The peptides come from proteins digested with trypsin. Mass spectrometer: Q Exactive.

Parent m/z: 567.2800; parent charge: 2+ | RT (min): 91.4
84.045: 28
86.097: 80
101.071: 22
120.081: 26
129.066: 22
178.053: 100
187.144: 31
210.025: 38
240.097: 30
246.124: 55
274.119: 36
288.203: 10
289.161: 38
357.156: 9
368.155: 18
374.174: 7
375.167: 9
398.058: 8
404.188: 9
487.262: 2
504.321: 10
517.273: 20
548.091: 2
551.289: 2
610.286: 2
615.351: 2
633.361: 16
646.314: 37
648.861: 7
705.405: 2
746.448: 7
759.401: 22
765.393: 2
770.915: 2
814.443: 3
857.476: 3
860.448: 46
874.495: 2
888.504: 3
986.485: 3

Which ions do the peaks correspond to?
  289.16 y2 +NR
  404.19 y3 +D
  517.27 y4 +L
  646.31 y5 +E
  759.40 y6 +I
  860.45 y7 +T
  274.12 b2 +SW
  375.17 b3 +T
  357.16 b3-H2O
  246.12 a2
  84.05 immonium E-H2O
  86.10 immonium L/I

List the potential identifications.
{"SWTIELDNR": "99%"}